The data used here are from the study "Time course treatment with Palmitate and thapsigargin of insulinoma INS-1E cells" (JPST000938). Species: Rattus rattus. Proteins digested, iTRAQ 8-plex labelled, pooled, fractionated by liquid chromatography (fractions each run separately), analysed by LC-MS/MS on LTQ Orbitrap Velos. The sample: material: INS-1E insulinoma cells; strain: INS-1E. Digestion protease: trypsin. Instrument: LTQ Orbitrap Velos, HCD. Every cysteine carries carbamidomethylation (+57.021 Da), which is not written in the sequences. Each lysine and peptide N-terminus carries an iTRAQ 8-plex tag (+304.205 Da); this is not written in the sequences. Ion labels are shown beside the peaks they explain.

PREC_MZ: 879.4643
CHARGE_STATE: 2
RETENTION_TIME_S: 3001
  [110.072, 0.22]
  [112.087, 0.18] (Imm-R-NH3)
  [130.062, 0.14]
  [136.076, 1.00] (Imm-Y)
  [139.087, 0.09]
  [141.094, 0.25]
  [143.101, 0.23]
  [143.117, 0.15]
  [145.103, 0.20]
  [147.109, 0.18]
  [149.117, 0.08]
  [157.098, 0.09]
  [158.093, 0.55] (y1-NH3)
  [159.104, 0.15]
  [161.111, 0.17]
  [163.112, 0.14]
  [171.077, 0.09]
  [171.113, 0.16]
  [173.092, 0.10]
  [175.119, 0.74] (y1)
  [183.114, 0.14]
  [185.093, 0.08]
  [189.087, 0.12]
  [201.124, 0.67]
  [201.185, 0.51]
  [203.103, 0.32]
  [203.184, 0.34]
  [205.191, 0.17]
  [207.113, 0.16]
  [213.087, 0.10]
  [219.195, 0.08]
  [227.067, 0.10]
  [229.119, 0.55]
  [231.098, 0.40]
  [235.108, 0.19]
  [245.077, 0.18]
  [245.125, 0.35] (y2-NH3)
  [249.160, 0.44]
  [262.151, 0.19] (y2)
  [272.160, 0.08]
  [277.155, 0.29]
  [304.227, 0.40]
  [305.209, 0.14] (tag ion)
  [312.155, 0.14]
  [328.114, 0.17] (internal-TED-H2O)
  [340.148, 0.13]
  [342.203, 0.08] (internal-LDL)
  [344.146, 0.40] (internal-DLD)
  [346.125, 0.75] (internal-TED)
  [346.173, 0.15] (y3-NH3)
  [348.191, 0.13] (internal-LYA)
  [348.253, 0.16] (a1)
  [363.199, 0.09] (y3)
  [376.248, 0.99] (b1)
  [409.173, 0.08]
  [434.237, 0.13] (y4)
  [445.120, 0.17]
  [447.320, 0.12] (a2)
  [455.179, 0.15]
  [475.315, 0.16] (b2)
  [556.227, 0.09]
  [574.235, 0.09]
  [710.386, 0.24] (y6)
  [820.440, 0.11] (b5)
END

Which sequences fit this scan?
AVTEDLDLYATSR
Reliability: 99%

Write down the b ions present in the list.
b1, b2 and b5.

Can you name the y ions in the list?
y1, y2, y3, y4 and y6.

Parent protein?
Calcium uptake protein 3, mitochondrial (Micu3, A0A8I6A2H6, Rattus norvegicus), residues 126 to 138.